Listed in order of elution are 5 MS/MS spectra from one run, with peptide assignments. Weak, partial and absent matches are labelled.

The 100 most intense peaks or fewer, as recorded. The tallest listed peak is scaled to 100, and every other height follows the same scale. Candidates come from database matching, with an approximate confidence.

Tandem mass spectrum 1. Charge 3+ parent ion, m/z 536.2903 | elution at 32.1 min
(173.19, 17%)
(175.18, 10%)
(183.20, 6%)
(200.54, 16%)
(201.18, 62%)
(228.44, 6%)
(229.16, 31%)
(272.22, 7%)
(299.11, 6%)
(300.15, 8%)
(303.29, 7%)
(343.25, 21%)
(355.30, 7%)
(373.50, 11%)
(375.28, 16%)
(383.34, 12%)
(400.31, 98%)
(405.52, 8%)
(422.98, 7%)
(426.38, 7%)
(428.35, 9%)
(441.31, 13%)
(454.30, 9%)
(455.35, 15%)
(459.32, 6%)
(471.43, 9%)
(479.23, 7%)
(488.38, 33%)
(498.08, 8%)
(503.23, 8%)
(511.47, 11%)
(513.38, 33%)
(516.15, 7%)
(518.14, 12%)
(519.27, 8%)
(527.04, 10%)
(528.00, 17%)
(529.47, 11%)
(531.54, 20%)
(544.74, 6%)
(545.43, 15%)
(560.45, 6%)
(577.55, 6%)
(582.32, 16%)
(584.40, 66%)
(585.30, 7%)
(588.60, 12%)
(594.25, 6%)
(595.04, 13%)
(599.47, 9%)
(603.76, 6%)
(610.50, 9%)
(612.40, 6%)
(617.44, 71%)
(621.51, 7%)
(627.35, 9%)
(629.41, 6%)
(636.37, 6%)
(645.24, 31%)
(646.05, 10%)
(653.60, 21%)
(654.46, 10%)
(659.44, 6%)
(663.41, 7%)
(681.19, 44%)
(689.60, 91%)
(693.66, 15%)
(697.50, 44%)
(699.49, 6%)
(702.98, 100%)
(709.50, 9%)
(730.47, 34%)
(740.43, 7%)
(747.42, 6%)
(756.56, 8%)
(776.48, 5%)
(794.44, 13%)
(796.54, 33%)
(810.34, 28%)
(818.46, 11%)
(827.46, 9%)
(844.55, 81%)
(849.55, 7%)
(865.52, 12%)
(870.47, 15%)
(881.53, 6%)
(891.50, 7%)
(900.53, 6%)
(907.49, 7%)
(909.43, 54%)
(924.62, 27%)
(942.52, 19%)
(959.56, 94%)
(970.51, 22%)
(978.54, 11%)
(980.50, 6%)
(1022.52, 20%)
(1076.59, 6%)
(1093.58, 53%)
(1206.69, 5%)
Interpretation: DLAMNHQVLALPAGR with an M+1 precursor
Reliability: 0.99
Calculated mass: 1604.8457 Da | Measured neutral mass: 1605.849 Da (M+1 peak)
Marked peaks: 175.18 (y1) | 303.29 (y3) | 400.31 (y4) | 513.38 (y5) | 584.40 (y6) | 697.50 (y7) | 796.54 (y8) | 924.62 (y9) | 531.54 (y10^2) | 588.60 (y11^2) | 689.60 (y13^2) | 229.16 (b2) | 300.15 (b3) | 545.43 (b5) | 810.34 (b7) | 909.43 (b8) | 455.35 (b8^2) | 1022.52 (b9) | 1093.58 (b10) | 1206.69 (b11) | 603.76 (b11^2) | 891.50 (b8-H2O) | 1076.59 (b10-NH3) | 595.04 (b11-H2O^2) | 201.18 (a2) | 272.22 (a3) | 585.30 (y6 iso1)

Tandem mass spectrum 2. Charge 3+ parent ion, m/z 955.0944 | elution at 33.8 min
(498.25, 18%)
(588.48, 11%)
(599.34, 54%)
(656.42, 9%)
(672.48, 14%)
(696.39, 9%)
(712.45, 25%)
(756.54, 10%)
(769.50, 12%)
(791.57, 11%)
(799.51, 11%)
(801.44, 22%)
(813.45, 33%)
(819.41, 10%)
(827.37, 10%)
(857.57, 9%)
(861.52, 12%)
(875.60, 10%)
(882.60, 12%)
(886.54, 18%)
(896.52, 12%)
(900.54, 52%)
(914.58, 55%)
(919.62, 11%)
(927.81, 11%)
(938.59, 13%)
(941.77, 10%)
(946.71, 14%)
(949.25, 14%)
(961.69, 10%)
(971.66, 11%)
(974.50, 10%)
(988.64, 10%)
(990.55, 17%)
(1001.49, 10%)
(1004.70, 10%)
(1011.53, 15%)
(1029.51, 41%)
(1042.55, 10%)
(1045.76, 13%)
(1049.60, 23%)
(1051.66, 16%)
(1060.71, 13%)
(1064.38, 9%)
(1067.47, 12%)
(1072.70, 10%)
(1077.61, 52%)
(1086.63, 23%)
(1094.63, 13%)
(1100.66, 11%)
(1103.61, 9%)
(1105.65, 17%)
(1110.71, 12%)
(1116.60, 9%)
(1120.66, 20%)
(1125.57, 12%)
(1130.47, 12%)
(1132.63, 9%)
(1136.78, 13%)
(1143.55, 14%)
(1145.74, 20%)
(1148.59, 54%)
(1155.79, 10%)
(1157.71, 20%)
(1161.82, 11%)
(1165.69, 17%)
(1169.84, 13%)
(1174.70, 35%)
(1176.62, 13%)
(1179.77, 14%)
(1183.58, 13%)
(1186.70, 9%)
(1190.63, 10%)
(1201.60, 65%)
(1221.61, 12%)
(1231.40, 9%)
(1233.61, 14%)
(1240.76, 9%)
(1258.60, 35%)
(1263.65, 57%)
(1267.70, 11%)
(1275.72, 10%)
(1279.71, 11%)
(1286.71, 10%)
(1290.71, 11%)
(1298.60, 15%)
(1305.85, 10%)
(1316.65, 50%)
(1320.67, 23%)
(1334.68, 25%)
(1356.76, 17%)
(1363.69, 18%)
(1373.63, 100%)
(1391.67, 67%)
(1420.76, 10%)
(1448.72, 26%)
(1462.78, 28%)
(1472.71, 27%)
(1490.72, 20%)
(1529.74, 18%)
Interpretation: SADELRELYADAGVDGD[+57.0215]ESTITYC[+57.0215]R
Reliability: 0.45
Alternatives: SADELRELYADAGVD[+57.0215]GDESTITYC[+57.0215]R 0.15; SADELRELYADAGVDGDE[+57.0215]STITYC[+57.0215]R 0.05; SADELRELYAD[+57.0215]AGVDGDESTITYC[+57.0215]R 0.05
The site of the modification is ambiguous.
Measured neutral mass: 2862.261 Da
Marked peaks, taking the likeliest candidate: 498.25 (y3) | 599.34 (y4) | 712.45 (y5) | 813.45 (y6) | 900.54 (y7) | 1029.51 (y8) | 1201.60 (y9) | 1258.60 (y10) | 1373.63 (y11) | 1472.71 (y12) | 1529.74 (y13) | 1174.70 (y20^2) | 1231.40 (y21^2) | 672.48 (b6) | 801.44 (b7) | 914.58 (b8) | 1077.61 (b9) | 1148.59 (b10) | 1263.65 (b11) | 1334.68 (b12) | 1391.67 (b13) | 696.39 (b13^2) | 1490.72 (b14) | 1011.53 (y8-H2O) | 896.52 (b8-H2O) | 1316.65 (b12-H2O) | 886.54 (a8) | 1049.60 (a9) | 1120.66 (a10) | 1183.58 (b22^2 or y9-H2O)

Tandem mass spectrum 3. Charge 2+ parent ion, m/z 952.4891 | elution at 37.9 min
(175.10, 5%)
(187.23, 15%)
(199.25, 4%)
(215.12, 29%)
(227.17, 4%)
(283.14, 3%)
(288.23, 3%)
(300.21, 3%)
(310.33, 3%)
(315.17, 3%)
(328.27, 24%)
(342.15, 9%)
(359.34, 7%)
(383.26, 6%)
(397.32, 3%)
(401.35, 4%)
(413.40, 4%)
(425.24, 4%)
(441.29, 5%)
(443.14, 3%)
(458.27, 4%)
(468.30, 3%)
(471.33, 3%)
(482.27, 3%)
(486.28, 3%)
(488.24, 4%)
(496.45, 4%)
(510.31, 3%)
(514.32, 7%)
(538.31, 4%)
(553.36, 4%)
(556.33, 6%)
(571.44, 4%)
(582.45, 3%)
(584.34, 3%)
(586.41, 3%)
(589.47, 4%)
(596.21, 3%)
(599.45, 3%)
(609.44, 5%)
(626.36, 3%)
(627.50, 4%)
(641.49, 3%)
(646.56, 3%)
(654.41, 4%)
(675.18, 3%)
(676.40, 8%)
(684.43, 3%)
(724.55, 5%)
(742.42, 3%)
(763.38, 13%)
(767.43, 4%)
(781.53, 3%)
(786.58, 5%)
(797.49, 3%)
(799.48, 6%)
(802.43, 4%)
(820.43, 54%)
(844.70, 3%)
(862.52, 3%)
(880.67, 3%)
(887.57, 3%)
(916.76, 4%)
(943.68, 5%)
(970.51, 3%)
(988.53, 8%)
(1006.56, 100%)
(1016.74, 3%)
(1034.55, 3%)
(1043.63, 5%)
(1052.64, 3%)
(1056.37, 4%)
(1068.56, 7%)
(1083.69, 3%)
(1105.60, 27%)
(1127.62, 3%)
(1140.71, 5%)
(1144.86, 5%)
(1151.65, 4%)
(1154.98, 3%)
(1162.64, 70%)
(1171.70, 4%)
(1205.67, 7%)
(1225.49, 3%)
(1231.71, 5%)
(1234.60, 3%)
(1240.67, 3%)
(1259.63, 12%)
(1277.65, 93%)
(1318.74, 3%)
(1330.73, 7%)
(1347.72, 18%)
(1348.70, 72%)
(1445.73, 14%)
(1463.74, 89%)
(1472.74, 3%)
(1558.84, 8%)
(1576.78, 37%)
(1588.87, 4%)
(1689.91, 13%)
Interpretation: TLLLDAN[+0.9840]GVWGSSTEALR
Reliability: 0.99
Calculated mass: 1902.9687 Da | Error: -2.7 ppm | Measured neutral mass: 1902.964 Da
Marked peaks: 175.10 (y1) | 288.23 (y2) | 359.34 (y3) | 488.24 (y4) | 589.47 (y5) | 676.40 (y6) | 763.38 (y7) | 820.43 (y8) | 1006.56 (y9) | 1105.60 (y10) | 553.36 (y10^2) | 1162.64 (y11) | 1277.65 (y12) | 1348.70 (y13) | 1463.74 (y14) | 1576.78 (y15) | 1689.91 (y16) | 215.12 (b2) | 328.27 (b3) | 441.29 (b4) | 556.33 (b5) | 627.50 (b6) | 742.42 (b7) | 799.48 (b8) | 342.15 (y3-NH3) | 471.33 (y4-NH3) | 571.44 (y5-H2O) | 802.43 (y8-H2O) | 988.53 (y9-H2O) | 1259.63 (y12-H2O) | 1330.73 (y13-H2O) | 1445.73 (y14-H2O) | 1558.84 (y15-H2O) | 310.33 (b3-H2O) | 538.31 (b5-H2O) | 609.44 (b6-H2O) | 781.53 (b8-H2O) | 187.23 (a2) | 300.21 (a3) | 413.40 (a4) | 599.45 (a6) | 1588.87 (a16)

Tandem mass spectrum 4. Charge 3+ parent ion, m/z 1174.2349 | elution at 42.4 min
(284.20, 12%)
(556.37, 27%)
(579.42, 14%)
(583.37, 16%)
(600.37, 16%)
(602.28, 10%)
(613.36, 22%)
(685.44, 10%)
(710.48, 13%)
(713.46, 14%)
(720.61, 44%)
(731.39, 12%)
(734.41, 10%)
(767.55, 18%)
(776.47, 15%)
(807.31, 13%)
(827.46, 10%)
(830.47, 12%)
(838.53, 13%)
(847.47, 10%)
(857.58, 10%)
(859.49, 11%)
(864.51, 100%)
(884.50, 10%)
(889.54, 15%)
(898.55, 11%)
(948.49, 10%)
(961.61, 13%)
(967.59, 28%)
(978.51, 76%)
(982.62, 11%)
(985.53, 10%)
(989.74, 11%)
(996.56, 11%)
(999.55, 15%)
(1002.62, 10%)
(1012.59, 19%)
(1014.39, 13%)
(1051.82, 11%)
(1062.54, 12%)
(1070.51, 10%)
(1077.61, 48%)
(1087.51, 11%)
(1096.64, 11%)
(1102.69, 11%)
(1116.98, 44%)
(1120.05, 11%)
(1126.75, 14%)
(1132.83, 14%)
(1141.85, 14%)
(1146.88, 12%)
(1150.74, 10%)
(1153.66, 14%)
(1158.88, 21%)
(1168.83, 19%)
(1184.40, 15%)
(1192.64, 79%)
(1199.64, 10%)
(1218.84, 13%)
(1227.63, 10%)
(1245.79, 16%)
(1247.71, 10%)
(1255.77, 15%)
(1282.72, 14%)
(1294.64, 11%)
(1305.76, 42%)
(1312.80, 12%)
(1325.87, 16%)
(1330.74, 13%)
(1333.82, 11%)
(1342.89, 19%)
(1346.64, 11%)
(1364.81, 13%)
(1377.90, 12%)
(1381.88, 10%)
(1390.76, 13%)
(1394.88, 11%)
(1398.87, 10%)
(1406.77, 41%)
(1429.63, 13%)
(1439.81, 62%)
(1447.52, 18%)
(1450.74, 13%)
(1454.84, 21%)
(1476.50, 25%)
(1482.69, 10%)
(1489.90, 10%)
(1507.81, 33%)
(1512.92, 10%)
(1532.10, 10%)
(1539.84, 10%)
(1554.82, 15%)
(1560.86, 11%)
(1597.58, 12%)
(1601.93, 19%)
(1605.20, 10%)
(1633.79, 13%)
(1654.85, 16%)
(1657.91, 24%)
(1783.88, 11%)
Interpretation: STLINALTNADSEVGSYEFTTLDVNPGMLQYR with an M+1 precursor
Reliability: 0.99
Calculated mass: 3518.6875 Da | Measured neutral mass: 3519.683 Da (M+1 peak)
Marked peaks: 579.42 (y4) | 710.48 (y5) | 767.55 (y6) | 864.51 (y7) | 978.51 (y8) | 1077.61 (y9) | 1192.64 (y10) | 1305.76 (y11) | 1406.77 (y12) | 1507.81 (y13) | 1654.85 (y14) | 1783.88 (y15) | 600.37 (b6) | 713.46 (b7) | 999.55 (b10) | 1330.74 (b13) | 847.47 (y7-NH3) | 284.20 (b3-H2O) | 583.37 (b6-NH3) | 982.62 (b10-NH3) | 1096.64 (b11-H2O) | 685.44 (a7)

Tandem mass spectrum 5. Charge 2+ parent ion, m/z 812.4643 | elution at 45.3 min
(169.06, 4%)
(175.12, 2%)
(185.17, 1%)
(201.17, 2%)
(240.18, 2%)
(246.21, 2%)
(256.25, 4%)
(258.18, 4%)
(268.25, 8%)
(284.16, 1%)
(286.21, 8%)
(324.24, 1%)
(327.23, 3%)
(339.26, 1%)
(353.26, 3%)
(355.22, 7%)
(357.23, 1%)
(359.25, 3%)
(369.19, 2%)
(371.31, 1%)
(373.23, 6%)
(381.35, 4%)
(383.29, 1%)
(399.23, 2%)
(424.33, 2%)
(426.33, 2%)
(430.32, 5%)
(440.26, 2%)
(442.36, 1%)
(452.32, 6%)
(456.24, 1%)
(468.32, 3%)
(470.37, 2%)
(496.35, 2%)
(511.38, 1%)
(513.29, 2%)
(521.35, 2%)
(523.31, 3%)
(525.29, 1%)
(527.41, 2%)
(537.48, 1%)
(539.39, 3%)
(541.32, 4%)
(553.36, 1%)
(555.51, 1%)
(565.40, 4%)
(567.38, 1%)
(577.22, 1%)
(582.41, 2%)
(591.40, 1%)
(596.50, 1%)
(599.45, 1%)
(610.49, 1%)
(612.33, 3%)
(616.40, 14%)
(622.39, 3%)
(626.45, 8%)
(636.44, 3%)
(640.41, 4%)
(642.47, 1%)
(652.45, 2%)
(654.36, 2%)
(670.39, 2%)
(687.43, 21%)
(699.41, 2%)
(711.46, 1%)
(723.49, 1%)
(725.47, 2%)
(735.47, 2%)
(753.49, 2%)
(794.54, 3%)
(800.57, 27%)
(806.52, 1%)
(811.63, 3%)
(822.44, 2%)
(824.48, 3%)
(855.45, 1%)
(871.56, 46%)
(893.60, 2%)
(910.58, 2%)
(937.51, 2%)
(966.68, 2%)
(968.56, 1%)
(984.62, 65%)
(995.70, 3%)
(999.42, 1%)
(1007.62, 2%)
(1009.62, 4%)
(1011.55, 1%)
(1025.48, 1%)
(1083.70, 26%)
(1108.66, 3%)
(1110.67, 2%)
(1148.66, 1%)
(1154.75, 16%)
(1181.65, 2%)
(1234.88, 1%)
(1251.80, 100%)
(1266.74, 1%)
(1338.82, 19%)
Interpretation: N[+0.9840]GLSPAVLALAWALAR
Reliability: 0.99
Calculated mass: 1622.9144 Da | Error: -0.2 ppm | Measured neutral mass: 1622.914 Da
Marked peaks: 359.25 (y3) | 430.32 (y4) | 616.40 (y5) | 687.43 (y6) | 800.57 (y7) | 871.56 (y8) | 984.62 (y9) | 1083.70 (y10) | 1154.75 (y11) | 1251.80 (y12) | 626.45 (y12^2) | 1338.82 (y13) | 286.21 (b3) | 373.23 (b4) | 541.32 (b6) | 640.41 (b7) | 824.48 (b9) | 268.25 (b3-H2O) | 355.22 (b4-H2O) | 452.32 (b5-H2O) | 523.31 (b6-H2O) | 622.39 (b7-H2O) | 258.18 (a3) | 612.33 (a7)

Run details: Peptides were produced with trypsin as the protease. Acquisition instrument: Orbitrap Fusion Lumos. Fragment masses are of low resolution, good to about 0.5 m/z.